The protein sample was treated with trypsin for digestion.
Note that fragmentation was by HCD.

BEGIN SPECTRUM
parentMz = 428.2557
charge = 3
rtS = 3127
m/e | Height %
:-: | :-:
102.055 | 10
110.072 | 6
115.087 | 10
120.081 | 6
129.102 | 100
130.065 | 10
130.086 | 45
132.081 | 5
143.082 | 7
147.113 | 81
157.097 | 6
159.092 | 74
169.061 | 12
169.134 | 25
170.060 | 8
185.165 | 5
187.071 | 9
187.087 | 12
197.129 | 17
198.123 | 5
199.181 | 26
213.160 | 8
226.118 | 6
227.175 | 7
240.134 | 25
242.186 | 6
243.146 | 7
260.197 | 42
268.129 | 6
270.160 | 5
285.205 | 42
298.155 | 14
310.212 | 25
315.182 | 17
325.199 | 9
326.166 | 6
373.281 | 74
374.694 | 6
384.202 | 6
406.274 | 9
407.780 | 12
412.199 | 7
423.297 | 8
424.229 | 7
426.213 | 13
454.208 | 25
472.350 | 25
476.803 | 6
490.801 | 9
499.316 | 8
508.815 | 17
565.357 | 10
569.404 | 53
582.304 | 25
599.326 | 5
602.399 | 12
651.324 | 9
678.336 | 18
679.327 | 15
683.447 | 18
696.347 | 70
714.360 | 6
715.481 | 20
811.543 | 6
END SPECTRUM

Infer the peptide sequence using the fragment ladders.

With a charge of 3+, the precursor at m/z 428.2557 amounts to 1281.745 Da as a neutral molecule.

From the C-terminus, the y series, with water plus one proton (19.018) as its origin:
y1 147.113: +128.095 = K
y2 260.197: +113.084 = L/I
y3 373.281: +113.084 = L/I
y4 472.350: +99.069 = V
y5 569.404: +97.054 = P
y6 683.447: +114.043 = N
y7 811.543: +128.096 = K
From the last y ion up to MH+: 471.21 = a gap (residues unknown)

The b ladder begins at 1.007 (a proton) and is read from the N-terminus:
b? 187.071: +186.064 = a gap consistent with W, or A + D, or E + G
b? 714.360: +527.289 = a gap (residues unknown)

Between the cleavages of b 187.071 and y 811.543, by the precursor mass: 285.15 = a gap consistent with E + R, or V + W

Combined: <gap 186.064><gap 285.15>KNPVLLK. These steps give only the mass of each gap. I and L are not distinguished.

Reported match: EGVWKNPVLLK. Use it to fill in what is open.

186.064: EG, 186.064 by calculation
285.15: VW, 285.148 by calculation
Peptide mass: 1281.745 Da (calculated).

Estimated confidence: confident
Peak assignments: 129.102 = y1-H2O, 147.113 = y1, 373.281 = y3, 159.092 = imm(W), 696.347 = b6-H2O, 569.404 = y5, 130.086 = y1-NH3, 285.205 = y5^2, 260.197 = y2, 199.181 = internal-LL-CO, 454.208 = b4-H2O, 472.350 = y4, 169.134 = internal-PV-CO, 582.304 = b5-H2O, 310.212 = internal-PVL, 683.447 = y6, 315.182 = internal-WK, 197.129 = internal-PV, 169.061 = b2-H2O, 102.055 = a1, 187.071 = b2, 490.801 = y8-NH3^2, 406.274 = y7^2, 499.316 = y8^2, 423.297 = internal-PVLL, 213.160 = internal-VL, 243.146 = internal-KN, 227.175 = internal-LL, 157.097 = internal-GV, 714.360 = b6, 242.186 = y2-H2O, 811.543 = y7, 268.129 = b3-H2O, 185.165 = internal-VL-CO